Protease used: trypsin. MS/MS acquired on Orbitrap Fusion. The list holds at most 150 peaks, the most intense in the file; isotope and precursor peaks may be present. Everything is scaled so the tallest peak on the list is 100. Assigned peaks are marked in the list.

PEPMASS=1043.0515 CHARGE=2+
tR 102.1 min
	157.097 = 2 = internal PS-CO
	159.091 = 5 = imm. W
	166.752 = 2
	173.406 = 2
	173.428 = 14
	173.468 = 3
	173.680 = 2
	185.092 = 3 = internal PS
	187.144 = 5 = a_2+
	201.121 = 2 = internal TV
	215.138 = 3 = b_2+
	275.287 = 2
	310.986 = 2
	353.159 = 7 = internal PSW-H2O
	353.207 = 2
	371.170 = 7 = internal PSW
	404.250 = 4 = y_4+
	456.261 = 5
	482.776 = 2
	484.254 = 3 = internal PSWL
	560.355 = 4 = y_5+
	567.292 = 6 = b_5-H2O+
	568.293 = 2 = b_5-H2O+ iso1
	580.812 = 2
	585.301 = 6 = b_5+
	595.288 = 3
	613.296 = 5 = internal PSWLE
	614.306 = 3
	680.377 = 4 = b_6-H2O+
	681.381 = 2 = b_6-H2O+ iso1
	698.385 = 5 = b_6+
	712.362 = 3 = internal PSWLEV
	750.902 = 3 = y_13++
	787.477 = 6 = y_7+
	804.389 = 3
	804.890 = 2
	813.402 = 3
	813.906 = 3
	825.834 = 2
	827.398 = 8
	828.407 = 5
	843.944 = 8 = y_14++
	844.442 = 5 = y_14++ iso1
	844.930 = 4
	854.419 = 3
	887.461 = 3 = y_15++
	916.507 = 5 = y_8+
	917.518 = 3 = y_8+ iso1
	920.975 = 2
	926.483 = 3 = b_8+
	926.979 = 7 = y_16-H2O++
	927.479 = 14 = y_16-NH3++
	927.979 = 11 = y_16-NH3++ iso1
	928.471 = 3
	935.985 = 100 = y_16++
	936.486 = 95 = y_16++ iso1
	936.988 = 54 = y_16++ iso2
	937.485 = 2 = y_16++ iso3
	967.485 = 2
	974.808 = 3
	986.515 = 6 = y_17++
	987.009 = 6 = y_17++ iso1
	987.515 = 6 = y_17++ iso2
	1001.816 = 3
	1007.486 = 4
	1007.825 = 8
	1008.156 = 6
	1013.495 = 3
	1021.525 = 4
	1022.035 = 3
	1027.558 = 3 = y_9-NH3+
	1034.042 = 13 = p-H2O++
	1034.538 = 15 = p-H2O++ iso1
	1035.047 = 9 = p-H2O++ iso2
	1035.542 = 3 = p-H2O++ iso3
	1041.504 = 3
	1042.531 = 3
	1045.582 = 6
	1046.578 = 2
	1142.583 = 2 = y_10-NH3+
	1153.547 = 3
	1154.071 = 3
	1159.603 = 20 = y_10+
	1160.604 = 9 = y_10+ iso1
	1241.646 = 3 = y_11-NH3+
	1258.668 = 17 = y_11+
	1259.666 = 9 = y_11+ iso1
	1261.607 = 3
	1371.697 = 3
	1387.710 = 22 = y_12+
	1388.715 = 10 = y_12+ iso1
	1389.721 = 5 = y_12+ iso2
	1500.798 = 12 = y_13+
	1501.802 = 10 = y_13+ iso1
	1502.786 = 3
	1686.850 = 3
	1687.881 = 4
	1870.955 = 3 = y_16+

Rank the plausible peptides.
LTPSWLEVDQENLRGTVK (prob. 99%)

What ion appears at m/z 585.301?
At m/z 585.301 the ion is b_5+, which denotes the first 5 residues (LTPSW), charge 1+.

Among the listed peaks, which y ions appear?
y4, y5, y7, y8, y10, y11, y12, y13, y14, y15, y16 and y17.